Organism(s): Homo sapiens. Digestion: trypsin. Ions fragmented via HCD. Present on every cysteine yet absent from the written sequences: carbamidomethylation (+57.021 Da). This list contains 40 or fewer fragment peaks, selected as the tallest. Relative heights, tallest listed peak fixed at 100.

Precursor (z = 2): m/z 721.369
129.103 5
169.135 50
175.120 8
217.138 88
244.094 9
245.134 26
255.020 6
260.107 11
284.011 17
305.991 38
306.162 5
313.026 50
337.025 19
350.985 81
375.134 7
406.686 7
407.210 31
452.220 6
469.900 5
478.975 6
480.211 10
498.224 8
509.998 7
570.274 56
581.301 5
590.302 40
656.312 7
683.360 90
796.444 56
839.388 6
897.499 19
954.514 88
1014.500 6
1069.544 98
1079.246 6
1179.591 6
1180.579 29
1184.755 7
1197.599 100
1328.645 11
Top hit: IMQN(+0.98)GTILYTMR
Confidence: 99%
Formula: C62H104N16O19S2; Share of listed intensity explained: 69%; Bonds covered: 11 of 11; Source protein: Gamma-aminobutyric acid receptor subunit alpha-6 (GABRA6, Q16445); Position in protein: 138-149; Protein's organism: Homo sapiens; Measured neutral mass: 1440.723 Da
Identified fragments: 175.120 is y(1) +R; 306.162 is y(2) +M; 407.210 is y(3) +T; 570.274 is y(4) +Y; 683.360 is y(5) +L; 796.444 is y(6) +I; 897.499 is y(7) +T; 954.514 is y(8) +G; 1069.544 is y(9) +N(+0.98); 1197.599 is y(10) +Q; 1328.645 is y(11) +M; 245.134 is b(2) +IM; 1179.591 is y(10)-H2O; 1180.579 is y(10)-NH3; 590.302 is y(10)-H2O 2+; 656.312 is y(11)-NH3 2+; 217.138 is a(2); 244.094 is QN(+0.98) internal; 260.107 is MQ internal; 375.134 is MQN(+0.98) internal